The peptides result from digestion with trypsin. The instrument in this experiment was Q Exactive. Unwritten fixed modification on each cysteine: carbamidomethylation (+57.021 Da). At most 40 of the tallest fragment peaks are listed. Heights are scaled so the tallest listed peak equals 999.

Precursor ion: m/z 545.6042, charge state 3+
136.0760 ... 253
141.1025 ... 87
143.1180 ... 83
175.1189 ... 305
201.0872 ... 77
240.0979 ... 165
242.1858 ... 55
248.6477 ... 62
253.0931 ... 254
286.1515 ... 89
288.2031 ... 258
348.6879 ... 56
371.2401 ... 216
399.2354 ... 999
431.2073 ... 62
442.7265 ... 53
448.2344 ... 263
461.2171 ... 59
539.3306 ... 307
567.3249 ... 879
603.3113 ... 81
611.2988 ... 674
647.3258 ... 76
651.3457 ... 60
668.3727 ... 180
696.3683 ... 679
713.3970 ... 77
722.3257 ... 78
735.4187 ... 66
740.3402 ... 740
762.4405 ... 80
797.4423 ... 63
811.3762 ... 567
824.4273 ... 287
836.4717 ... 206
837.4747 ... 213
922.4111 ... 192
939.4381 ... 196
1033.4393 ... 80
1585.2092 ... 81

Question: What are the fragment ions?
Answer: Y immonium (136.0760), y1 (175.1189), int AE (201.0872), b4^2+ (248.6477), b2 (286.1515), y2 (288.2031), b6^2+ (348.6879), a3 (371.2401), b3 (399.2354), y3-17 (431.2073), y3 (448.2344), y7-18^2+ (461.2171), a5 (539.3306), b5 (567.3249), y4 (611.2988), a6 (668.3727), b6 (696.3683), y5-18 (722.3257), y5 (740.3402), y6 (811.3762), b7 (824.4273), y7-17 (922.4111), y7 (939.4381)

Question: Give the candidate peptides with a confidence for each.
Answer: RELPAEQAEYCIR, probability 0.99

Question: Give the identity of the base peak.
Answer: m/z 399.2354, ion b3, the first 3 residues (REL), charge 1+.

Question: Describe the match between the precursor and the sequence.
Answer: Compared with the calculated m/z (545.6034), the error amounts to +1.5 ppm.

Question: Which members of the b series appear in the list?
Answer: b2, b3, b4, b5, b6 and b7.

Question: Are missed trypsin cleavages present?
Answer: 1 (after R1).